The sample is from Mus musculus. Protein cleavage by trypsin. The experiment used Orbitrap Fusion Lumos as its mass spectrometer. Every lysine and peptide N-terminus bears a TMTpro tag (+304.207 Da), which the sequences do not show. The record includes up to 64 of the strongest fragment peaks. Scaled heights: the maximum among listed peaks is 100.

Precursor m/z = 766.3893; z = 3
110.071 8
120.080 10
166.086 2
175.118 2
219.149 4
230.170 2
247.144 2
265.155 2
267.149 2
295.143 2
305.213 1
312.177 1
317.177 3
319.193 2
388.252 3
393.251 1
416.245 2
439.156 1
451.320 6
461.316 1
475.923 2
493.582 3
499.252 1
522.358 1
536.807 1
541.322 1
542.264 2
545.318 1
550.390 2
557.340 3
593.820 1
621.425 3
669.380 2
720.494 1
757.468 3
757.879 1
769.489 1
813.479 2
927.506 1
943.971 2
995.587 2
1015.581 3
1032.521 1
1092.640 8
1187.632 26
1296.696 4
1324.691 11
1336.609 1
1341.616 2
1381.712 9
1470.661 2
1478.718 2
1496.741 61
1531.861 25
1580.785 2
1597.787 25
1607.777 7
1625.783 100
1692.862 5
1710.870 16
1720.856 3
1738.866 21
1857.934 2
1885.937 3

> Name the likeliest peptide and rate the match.
RPQTVEGDHGDEIFFVF - 99%

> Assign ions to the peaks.
110.07 (immonium H); 120.08 (immonium F); 166.09 (y1+); 247.14 (y2-H2O+); 265.16 (y2+); 267.15 (FF-CO internal); 295.14 (FF internal); 305.21 (tag ion); 439.16 (EGDH internal); 461.32 (b1+); 536.81 (b7++); 1015.58 (b6+); 1187.63 (b8+); 1296.70 (a9+); 1324.69 (b9+); 1381.71 (b10+); 1478.72 (b11-H2O+); 1496.74 (b11+); 1597.79 (a12+); 1607.78 (b12-H2O+); 1625.78 (b12+); 1710.87 (a13+); 1720.86 (b13-H2O+); 1738.87 (b13+); 1857.93 (a14+); 1885.94 (b14+)

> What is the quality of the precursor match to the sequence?
The mass error is +0.5 ppm, as the calculated m/z is 766.3889.

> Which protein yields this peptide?
Carboxylesterase 1C (Ces1c, P23953), residues 447 to 463.

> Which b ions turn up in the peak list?
b1, b6, b7, b8, b9, b10, b11, b12, b13 and b14.

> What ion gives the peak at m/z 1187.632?
At m/z 1187.632 the ion is b8+, which denotes the first 8 residues (RPQTVEGD), charge 1+.